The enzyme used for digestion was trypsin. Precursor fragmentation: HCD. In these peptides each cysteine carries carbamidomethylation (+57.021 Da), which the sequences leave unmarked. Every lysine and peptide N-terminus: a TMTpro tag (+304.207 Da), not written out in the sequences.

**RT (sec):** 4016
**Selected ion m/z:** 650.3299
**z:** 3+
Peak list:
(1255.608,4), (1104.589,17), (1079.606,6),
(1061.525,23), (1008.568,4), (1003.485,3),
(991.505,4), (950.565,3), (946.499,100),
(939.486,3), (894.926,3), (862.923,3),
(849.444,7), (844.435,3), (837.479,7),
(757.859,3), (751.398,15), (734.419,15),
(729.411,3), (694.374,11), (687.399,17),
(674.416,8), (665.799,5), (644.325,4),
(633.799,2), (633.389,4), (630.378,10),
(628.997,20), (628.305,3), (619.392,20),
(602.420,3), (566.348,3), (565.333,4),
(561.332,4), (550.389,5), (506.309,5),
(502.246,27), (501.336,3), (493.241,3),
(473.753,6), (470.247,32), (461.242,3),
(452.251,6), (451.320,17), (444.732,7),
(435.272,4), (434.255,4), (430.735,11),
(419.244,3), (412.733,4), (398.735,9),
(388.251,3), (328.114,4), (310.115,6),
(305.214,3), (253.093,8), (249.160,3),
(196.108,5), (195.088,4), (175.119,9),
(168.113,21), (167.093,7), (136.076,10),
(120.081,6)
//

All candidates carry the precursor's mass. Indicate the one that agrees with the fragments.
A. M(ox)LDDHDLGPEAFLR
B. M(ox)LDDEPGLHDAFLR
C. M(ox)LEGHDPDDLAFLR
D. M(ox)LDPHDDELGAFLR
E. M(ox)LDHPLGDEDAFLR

M(ox)LEGHDPDDLAFLR, choice C.

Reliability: 0.99
Fragment ions: y1 +R = 175.12, y3 +FL = 435.27, y4 +A = 506.31, y5 +L = 619.39, y6 +D = 734.42, y7 +D = 849.44, y8 +P = 946.50, y8++ = 473.75, y9 +D = 1061.53, y11 +GH = 1255.61, y11++ = 628.31, b1 +M(ox) = 452.25, b2 +L = 565.33, b3 +E = 694.37, b4 +G = 751.40, b5++ +H = 444.73, b6 +D = 1003.49, b6++ = 502.25, b9++ +PDD = 665.80, b11++ +LA = 757.86, b2-CH4SO = 501.34, b3-CH4SO = 630.38, b4-CH4SO = 687.40, b6-CH4SO = 939.49, b6-H2O++ = 493.24, parent-CH4SO+++ = 629.00, parent-H2O+++ = 644.33, internal GH-CO = 167.09, internal GH = 195.09, internal HD = 253.09, internal GHD = 310.12, internal DPD = 328.11, F immonium = 120.08, whole tag = 305.21